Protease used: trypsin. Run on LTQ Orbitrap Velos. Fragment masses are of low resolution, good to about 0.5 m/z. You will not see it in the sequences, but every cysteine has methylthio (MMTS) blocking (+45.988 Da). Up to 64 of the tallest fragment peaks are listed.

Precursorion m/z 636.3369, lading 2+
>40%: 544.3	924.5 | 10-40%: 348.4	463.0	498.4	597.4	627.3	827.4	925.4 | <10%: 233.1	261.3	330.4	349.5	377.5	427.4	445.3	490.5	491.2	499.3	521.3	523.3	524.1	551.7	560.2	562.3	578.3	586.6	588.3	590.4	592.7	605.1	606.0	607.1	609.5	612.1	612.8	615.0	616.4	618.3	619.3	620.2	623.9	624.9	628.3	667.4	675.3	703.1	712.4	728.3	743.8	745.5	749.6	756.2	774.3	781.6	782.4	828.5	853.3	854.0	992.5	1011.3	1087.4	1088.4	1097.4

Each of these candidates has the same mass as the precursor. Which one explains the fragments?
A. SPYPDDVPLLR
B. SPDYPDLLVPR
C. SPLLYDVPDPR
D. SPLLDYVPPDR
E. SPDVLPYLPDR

SPYPDDVPLLR, listed as A.

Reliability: firm, 99%
Matched peaks:
y4: 498.4
y5: 597.4
y6: 712.4
y7: 827.4
y8: 924.5
y8²⁺: 463.0
y9: 1087.4
y9²⁺: 544.3
y10²⁺: 592.7
b6: 675.3
b7: 774.3
b8-H2O: 853.3
prec-H2O²⁺: 627.3
y4 13C: 499.3
y7 13C: 828.5
y8 13C: 925.4
y9 13C: 1088.4